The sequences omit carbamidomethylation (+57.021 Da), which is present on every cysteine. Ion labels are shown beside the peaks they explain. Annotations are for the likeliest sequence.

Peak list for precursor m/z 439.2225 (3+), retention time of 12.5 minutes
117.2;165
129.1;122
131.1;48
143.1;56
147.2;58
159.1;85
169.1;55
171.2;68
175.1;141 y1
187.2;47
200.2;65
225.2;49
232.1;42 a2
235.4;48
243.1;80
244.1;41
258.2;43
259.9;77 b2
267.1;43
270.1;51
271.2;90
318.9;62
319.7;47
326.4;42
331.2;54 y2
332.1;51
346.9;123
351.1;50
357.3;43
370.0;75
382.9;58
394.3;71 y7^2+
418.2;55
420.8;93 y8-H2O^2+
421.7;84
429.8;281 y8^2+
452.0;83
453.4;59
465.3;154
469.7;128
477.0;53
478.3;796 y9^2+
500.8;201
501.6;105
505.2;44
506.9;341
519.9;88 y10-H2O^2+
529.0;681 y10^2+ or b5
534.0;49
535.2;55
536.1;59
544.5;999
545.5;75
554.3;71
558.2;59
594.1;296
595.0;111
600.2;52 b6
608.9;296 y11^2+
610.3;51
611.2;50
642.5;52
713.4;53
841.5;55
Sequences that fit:
1) VCTPAANEAARR: secure
Chemical formula: C52H90N20O18S
Theoretical neutral mass: 1314.6463 Da
Bonds covered: 8 of 11
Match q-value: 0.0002
Order not fixed by the main ion series: N7-A10

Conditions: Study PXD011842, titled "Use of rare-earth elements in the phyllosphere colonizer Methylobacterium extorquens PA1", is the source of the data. Origin (species): Methylorubrum extorquens PA1. Proteins were subjected to digestion with trypsin. The mass spectrometer used was Orbitrap Fusion, with HCD as the fragmentation method. Expect fragment mass errors of up to 0.5 m/z.